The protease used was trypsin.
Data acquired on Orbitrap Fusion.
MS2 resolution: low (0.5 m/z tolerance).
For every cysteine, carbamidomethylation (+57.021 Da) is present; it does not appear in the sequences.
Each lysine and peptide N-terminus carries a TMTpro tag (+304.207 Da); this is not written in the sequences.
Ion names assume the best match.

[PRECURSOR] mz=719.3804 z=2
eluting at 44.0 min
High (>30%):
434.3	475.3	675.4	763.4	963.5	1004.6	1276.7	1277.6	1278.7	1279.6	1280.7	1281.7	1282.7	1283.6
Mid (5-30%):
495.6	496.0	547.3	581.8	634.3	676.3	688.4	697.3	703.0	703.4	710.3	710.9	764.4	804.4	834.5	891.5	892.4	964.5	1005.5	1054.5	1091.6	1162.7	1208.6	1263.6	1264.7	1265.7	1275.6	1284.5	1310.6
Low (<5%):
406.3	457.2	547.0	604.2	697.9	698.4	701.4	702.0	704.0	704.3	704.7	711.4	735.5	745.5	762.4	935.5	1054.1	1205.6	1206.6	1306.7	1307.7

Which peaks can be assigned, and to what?
406.3 = a1+, 434.3 = b1+, 457.2 = y4-H2O+, 475.3 = y4+, 547.3 = b2+, 604.2 = y5+, 634.3 = b3+, 675.4 = y6+, 676.3 = y6+ isotope, 710.3 = prec-H2O++, 735.5 = a4+, 745.5 = b4-H2O+, 763.4 = b4+, 764.4 = b4+ isotope, 804.4 = y7+, 834.5 = b5+, 891.5 = y8+, 892.4 = y8+ isotope, 935.5 = a6+, 963.5 = b6+, 964.5 = b6+ isotope, 1004.6 = y9+, 1005.5 = y9+ isotope, 1091.6 = b7+, 1162.7 = b8+, 1263.6 = b9+, 1264.7 = b9+ isotope

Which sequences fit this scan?
ELSEAEQATR
Match confidence: almost certain
Other contenders: none in contention

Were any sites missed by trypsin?
No missed sites.

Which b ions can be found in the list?
b1, b2, b3, b4, b5, b6, b7, b8 and b9.

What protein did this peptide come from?
Complement C3 (C3, H9EXI6), residues 430 to 439; number of other genes with the same peptide: 1.